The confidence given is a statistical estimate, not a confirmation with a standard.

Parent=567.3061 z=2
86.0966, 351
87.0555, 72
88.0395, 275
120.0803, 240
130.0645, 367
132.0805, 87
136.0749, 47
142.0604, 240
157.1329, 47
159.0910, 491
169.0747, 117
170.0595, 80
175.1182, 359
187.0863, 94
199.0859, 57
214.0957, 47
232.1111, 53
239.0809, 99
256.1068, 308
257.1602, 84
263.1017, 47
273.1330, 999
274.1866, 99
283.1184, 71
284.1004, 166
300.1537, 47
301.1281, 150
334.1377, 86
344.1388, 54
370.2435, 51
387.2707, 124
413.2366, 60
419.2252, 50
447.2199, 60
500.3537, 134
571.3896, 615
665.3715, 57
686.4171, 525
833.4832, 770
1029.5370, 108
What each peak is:
| m/z | ion |
|---|---|
| 86.0966 | Imm-L/I |
| 87.0555 | a1 |
| 88.0395 | Imm-D |
| 120.0803 | Imm-F |
| 159.0910 | Imm-W |
| 175.1182 | y1 |
| 257.1602 | y2-17 |
| 263.1017 | int(FD) |
| 273.1330 | a2 |
| 274.1866 | y2 |
| 283.1184 | b2-18 |
| 284.1004 | b2-17 |
| 300.1537 | int(DAL) |
| 301.1281 | b2 |
| 334.1377 | int(FDA) |
| 370.2435 | y3-17 |
| 387.2707 | y3 |
| 413.2366 | int(DALL) |
| 447.2199 | int(FDAL) |
| 500.3537 | y4 |
| 571.3896 | y5 |
| 686.4171 | y6 |
| 833.4832 | y7 |
Rank 1: NWFDALLVR (almost certain, 99%)
PTMs: none
Theoretical neutral mass: 1132.6029 Da
Precursor mass error: -4.7 ppm
Share of listed intensity explained: 75%
Cleavages seen: 7 of 8
Source protein: Putative SAM-dependent methyltransferase (NITMOv2_3497, A0A0K2GGA7)
Residues: 31-39
Species: Nitrospira moscoviensis
Observed mass: 1132.598 Da
Residues whose order the peaks leave open: N1-W2

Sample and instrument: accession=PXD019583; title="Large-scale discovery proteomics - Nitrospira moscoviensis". organism=Nitrospira moscoviensis. Recorded for this sample: run type: fraction series; strain: M-1; genome: NZ_CP011801.1; material: cells; medium: NOB mineral salts medium with nitrite; setting: membrane bioreactor, steady state; extract: soluble protein fraction, high pH reversed-phase fractionated; fraction: high pH fraction 8. Proteins were proteolysed with trypsin. The mass spectrometer was Q Exactive.